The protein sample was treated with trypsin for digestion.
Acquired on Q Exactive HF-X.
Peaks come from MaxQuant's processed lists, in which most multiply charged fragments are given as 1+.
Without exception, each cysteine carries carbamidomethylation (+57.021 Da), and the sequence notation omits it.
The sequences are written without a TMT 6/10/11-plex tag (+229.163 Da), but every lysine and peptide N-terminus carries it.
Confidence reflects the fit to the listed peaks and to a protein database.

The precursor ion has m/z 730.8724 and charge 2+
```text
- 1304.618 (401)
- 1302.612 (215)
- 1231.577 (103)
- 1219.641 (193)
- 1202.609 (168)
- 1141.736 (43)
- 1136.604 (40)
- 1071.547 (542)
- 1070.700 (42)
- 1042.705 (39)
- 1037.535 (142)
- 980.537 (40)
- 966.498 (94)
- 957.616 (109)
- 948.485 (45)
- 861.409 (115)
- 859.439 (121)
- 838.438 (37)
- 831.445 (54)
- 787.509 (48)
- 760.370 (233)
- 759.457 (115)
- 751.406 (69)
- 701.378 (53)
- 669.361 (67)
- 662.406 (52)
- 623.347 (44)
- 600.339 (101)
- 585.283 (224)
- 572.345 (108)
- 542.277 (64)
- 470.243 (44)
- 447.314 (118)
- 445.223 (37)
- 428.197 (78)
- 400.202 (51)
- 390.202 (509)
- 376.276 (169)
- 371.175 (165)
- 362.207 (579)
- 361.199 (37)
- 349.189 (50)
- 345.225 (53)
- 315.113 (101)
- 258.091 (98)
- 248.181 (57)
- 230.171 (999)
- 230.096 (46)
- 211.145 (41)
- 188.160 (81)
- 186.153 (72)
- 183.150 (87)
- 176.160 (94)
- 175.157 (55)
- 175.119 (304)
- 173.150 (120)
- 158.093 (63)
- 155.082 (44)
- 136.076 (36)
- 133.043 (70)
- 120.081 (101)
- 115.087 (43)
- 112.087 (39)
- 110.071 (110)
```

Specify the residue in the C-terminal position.
R, arginine.

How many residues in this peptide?
The peptide is 10 residues long.

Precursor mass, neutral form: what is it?
From (m/z − 1.00728) × 2 we get 1459.730 Da.

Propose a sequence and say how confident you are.
1. CPICVPCGLR	99%

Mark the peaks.
immonium R-NH3: 112.087
immonium C(cam): 133.043
y1-NH3: 158.093
y1: 175.119
intact tag: 230.171
int. PCG: 315.113
y3: 345.225
a1: 362.207
int. PIC: 371.175
b1: 390.202
int. PCGL: 428.197
int. PICV: 470.243
a3: 572.345
y5-NH3: 585.283
b3: 600.339
y6: 701.378
b4: 760.370
a5: 831.445
b5: 859.439
y7: 861.409
y9: 1071.547

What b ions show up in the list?
b1, b3, b4 and b5.

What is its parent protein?
Exportin-5 (XPO5, Q9HAV4), residues 44 to 53.

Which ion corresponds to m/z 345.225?
Identity of m/z 345.225: y3 - the last 3 residues (GLR), charge 1+.